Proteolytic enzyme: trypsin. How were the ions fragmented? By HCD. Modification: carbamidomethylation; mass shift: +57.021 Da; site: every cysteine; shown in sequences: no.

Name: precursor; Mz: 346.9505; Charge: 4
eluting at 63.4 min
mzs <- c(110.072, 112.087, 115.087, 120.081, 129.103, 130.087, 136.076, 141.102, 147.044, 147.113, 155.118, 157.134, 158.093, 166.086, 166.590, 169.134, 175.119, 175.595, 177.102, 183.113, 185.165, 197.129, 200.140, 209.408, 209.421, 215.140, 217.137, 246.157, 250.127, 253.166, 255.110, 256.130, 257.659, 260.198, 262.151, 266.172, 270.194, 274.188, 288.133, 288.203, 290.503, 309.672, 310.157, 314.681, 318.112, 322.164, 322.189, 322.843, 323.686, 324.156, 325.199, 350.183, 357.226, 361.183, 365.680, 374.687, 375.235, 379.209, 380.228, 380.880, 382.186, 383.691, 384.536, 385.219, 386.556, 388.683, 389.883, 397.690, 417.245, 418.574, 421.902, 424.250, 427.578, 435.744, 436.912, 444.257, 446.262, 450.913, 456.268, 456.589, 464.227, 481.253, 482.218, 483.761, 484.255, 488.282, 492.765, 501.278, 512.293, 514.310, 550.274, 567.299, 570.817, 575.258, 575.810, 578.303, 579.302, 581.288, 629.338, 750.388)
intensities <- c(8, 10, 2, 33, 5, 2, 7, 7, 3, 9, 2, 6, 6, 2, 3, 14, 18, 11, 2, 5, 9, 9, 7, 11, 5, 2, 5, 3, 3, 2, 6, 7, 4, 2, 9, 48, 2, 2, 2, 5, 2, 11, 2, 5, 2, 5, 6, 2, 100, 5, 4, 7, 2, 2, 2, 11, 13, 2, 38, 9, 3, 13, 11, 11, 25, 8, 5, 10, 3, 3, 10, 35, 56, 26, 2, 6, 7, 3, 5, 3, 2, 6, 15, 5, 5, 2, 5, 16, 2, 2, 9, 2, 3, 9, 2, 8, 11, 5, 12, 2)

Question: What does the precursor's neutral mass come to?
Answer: A neutral mass of 1383.773 Da follows from (m/z − 1.00728) × 4.

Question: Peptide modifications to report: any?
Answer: None.

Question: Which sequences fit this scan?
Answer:
* NLRNQLDRLSR [confident]

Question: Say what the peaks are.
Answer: y5^2 = 323.686, y4^2 = 266.172, y6^2 = 380.228, y10^3 = 424.250, y7-17^2 = 435.744, y9^3 = 386.556, y1 = 175.119, y8^2 = 501.278, y3 = 375.235, y5-17 = 629.338, internal-LDR = 385.219, immonium R-17 = 112.087, y2 = 262.151, a2 = 200.140, y1-17 = 158.093, b4-17 = 481.253, y7^2 = 444.257, y5-18^2 = 314.681, y8-17^2 = 492.765, y4-17^2 = 257.659, y9-17^2 = 570.817, y4-17 = 514.310, internal-LRNQ = 512.293, y3-18 = 357.226, internal-LR = 270.194

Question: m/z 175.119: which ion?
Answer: m/z 175.119 is assigned as y1, that is, the last residue (R), charge 1+.

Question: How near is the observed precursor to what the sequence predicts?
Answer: Theoretical m/z 346.9496; mass error +2.5 ppm.